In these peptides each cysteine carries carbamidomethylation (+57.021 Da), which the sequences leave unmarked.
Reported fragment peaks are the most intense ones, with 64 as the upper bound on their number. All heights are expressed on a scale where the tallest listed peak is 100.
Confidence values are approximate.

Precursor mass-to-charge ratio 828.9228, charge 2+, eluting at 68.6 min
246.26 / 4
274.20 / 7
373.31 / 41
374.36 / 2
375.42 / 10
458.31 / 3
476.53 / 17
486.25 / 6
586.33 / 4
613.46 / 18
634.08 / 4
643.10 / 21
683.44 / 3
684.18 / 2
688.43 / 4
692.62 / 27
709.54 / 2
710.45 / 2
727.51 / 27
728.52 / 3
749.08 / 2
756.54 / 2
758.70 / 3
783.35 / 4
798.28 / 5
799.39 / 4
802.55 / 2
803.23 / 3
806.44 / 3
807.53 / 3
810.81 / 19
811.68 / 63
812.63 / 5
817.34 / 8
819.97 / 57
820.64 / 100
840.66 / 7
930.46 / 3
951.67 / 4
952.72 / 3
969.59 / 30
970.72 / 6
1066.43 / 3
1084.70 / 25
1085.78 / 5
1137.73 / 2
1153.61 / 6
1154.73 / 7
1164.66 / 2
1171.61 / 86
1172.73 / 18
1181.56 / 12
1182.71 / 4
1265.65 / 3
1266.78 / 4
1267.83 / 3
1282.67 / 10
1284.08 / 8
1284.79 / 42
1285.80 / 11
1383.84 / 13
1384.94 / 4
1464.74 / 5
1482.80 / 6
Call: CLVISDELNHTSIR
Est. probability: 99%
Mods: only the fixed ones; Elemental formula: C69H117N21O24S; Precursor mass error: +0.6 ppm; Matched intensity: 68%; Backbone bonds with an ion: 11 of 13; Order not fixed by the main ion series: C1-L2, S12-I13
Fragment matches: {"a(2)": 246.26, "b(2)": 274.20, "b(3)": 373.31, "b(3) 13C": 374.36, "y(3)": 375.42, "y(4)": 476.53, "b(4)": 486.25, "y(5)": 613.46, "y(11)^2": 643.10, "b(6)": 688.43, "y(12)^2": 692.62, "y(6)-H2O": 709.54, "y(6)-NH3": 710.45, "y(6)": 727.51, "y(6) 13C": 728.52, "b(7)": 817.34, "precursor-H2O^2": 819.97, "y(7)": 840.66, "b(8)": 930.46, "y(8)-H2O": 951.67, "y(8)": 969.59, "y(8) 13C": 970.72, "y(9)": 1084.70, "y(9) 13C": 1085.78, "y(10)-NH3": 1154.73, "b(10)-NH3": 1164.66, "y(10)": 1171.61, "y(10) 13C": 1172.73, "b(10)": 1181.56, "b(10) 13C": 1182.71, "b(11)-NH3": 1265.65, "y(11)-H2O": 1266.78, "b(11)": 1282.67, "y(11)": 1284.79, "y(11) 13C": 1285.80, "y(12)": 1383.84, "y(12) 13C": 1384.94, "b(13)-H2O": 1464.74, "b(13)": 1482.80}

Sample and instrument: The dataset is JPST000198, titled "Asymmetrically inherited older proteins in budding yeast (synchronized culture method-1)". The material is from Saccharomyces cerevisiae. The sample: material: mother cells; treatment: alpha-factor synchronization; time: one cell cycle after G1 release; fraction: fraction 9. Digestion of the proteins employed trypsin. Source instrument: LTQ Orbitrap. Fragment masses are of low resolution, good to about 0.5 m/z.